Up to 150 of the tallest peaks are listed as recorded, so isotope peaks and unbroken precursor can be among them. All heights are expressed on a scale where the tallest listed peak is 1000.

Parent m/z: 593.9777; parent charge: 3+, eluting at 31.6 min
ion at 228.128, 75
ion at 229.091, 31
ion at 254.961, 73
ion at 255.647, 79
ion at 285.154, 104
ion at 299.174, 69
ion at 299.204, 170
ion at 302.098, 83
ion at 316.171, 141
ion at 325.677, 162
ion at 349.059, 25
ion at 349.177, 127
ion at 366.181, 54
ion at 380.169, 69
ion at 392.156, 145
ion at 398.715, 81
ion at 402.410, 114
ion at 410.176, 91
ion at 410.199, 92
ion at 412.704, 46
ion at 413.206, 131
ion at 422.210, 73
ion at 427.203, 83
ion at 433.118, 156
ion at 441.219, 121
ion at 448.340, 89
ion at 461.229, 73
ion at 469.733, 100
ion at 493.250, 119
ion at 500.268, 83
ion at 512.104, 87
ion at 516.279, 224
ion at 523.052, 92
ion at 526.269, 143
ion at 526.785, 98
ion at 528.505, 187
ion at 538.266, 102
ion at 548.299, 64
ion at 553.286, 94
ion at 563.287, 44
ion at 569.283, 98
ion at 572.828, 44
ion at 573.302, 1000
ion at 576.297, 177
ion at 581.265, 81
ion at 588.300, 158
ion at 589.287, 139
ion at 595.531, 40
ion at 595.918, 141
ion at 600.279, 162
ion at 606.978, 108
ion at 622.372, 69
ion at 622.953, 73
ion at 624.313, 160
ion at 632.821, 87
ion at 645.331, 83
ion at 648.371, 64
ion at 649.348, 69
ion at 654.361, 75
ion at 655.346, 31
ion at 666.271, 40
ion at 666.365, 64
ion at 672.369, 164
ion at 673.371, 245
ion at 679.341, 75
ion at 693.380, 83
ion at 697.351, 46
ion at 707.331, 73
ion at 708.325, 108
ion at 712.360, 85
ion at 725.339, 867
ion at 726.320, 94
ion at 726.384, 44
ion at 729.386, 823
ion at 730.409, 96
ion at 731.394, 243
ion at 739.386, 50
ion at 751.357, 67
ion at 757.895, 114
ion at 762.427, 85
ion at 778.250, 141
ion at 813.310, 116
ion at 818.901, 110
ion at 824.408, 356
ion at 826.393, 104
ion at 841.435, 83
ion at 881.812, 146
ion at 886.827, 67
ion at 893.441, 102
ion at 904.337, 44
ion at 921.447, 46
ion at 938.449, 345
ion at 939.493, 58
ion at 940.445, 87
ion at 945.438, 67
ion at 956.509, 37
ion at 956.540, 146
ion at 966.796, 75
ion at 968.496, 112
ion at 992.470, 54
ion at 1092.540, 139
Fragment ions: y6 = 573.302 | b8 = 725.339 | y8 = 729.386 | b9 = 824.408 | b10 = 938.449 | y5 = 516.279 | b7-H2O = 576.297 | y7 = 672.369 | b14-NH3++ = 624.313 | precursor-NH3+++ = 588.300 | b11++ = 526.269 | b6 = 493.250 | y16++ = 757.895 | int(NIG) = 285.154 | b10++ = 469.733 | b14++ = 632.821 | y8-NH3 = 712.360 | y7-H2O = 654.361 | b8-H2O = 707.331 | b5 = 380.169 | y10-NH3 = 939.493 | b9++ = 412.704 | y10 = 956.509 | y7-NH3 = 655.346
Peptide call: AGHGGITMVNIGVGPSNAK
Match confidence: 0.99
Precursor error: +0.9 ppm
Intensity explained: 42%
Cleavages seen: 10 of 18
Observed mass: 1778.911 Da
Order not fixed by the main ion series: A1-H3, T7-M8, P15-K19

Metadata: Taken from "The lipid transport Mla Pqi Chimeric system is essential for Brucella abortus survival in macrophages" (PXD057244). The sample derives from Brucella abortus. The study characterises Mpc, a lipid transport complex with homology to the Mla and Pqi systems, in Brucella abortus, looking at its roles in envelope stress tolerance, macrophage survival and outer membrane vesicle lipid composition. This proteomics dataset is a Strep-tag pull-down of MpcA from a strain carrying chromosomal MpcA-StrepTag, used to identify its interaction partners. Sample conditions: material: cell lysate; extract: Strep-tag affinity pull-down of MpcA (MagStrep XT beads). Protease used: trypsin. Mass spectrometer used: timsTOF Pro.